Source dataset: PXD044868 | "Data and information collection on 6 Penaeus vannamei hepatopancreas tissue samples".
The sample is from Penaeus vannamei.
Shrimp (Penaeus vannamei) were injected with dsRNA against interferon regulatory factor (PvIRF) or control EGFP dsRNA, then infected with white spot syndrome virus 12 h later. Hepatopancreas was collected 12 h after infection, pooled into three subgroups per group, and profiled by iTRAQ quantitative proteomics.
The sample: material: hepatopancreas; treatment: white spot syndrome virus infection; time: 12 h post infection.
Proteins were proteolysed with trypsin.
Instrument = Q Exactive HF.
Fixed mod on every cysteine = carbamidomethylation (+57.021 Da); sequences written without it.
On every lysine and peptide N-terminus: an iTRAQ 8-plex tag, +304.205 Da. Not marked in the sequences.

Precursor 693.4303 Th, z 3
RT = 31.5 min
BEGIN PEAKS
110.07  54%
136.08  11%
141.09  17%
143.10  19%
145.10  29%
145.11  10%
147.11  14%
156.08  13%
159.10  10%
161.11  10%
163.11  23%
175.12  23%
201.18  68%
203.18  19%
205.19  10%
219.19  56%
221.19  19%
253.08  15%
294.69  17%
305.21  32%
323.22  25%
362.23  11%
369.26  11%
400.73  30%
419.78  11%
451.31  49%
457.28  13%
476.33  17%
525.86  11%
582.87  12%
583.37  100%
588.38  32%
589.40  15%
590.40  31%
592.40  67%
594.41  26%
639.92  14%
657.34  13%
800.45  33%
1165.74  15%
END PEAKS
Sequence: KTLVDIPDHK
Estimated probability: 99%
Alternatives: none found
Elemental formula: C73[13C]21H160N23[15N]3O25
Theoretical neutral mass: 2077.2664 Da
Error: +1.3 ppm
Cleavages seen: 8 of 9
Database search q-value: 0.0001
Source protein: Beta-1,3-glucan-binding protein (C7M84_006714, A0A3R7PKG4)
Organism: Penaeus vannamei
Neutral mass: 2077.269 Da
Matched peaks:
110.07  imm(H)
294.69  y2++
369.26  b1++
400.73  y4++
419.78  b2++
451.31  y1+
457.28  y5++
476.33  b3++
525.86  b4++
583.37  b5++
588.38  y2+
639.92  b6++
800.45  y4+
1165.74  b5+